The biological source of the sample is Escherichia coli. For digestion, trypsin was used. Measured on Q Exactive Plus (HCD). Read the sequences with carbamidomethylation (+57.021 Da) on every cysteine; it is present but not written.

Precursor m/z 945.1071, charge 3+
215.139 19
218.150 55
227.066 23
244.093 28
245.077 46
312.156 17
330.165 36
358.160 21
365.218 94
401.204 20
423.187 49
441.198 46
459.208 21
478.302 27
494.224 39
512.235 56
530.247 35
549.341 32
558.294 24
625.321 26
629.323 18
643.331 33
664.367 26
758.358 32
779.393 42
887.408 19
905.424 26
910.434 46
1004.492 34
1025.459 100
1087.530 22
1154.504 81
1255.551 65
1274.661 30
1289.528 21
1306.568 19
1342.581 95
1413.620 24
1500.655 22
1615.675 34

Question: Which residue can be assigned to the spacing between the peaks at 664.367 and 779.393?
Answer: With a residue mass of 115.027, aspartate (D) matches the gap of 115.026.

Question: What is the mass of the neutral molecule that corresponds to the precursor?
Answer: Using (m/z − 1.00728) × 3, the mass is 2832.299 Da.

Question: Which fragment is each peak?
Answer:
218.15,y2
365.22,y3
478.30,y4
549.34,y5
664.37,y6
779.39,y7
910.43,y8
1025.46,y9
1154.50,y10
1255.55,y11
1342.58,y12
1413.62,y13
1500.66,y14
1615.68,y15
245.08,b2
358.16,b3
459.21,b4
530.25,b5
643.33,b6
758.36,b7
905.42,b8
1004.49,b9
227.07,b2-H2O
441.20,b4-H2O
512.24,b5-H2O
625.32,b6-H2O
887.41,b8-H2O
1087.53,b10-H2O
330.17,a3
215.14,int(LT)
401.20,int(DLTA)

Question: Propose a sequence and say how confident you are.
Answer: EDLTALDFVTIDSASTEDMDDALFAK, probability 0.99